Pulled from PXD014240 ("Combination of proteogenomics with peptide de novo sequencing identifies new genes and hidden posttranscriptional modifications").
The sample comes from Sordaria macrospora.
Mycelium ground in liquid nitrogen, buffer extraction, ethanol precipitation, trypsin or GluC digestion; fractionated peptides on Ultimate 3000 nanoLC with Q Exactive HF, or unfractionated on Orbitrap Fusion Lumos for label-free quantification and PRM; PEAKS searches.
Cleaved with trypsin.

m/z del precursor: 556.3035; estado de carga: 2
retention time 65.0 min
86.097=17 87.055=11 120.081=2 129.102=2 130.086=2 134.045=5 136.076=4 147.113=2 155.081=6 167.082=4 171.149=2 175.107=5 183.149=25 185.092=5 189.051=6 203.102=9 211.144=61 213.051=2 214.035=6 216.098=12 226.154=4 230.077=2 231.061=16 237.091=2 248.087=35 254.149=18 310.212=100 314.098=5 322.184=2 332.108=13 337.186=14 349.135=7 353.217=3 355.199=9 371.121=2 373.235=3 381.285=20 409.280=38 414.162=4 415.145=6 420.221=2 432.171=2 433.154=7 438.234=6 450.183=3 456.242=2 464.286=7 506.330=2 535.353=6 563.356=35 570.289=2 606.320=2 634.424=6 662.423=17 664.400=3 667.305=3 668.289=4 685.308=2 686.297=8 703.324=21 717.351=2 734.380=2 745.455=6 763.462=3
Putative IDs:
1) PLVVPGVTTND (prob. 99%)
Formula: C49H82N12O17; Cleavages seen: 9 of 10; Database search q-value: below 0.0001; Residues whose order the peaks leave open: P1-L2
Peak labels: 86.10 [L/I immonium] | 87.06 [N immonium] | 134.05 [y1] | 155.08 [int PG] | 175.11 [int TT-28] | 183.15 [a2] | 185.09 [int TT-18] | 203.10 [int TT] | 211.14 [b2] | 216.10 [int TN] | 230.08 [y2-18] | 231.06 [y2-17] | 248.09 [y2] | 254.15 [int VPG] | 310.21 [b3] | 332.11 [y3-17] | 349.14 [y3] | 353.22 [int VVPG] | 355.20 [int PGVT] | 381.29 [a4] | 409.28 [b4] | 432.17 [y4-18] | 433.15 [y4-17] | 450.18 [y4] | 456.24 [int PGVTT] | 506.33 [b5] | 563.36 [b6] | 570.29 [int PGVTTN] | 634.42 [a7] | 662.42 [b7] | 685.31 [y7-18] | 686.30 [y7-17] | 703.32 [y7] | 745.46 [b8-18]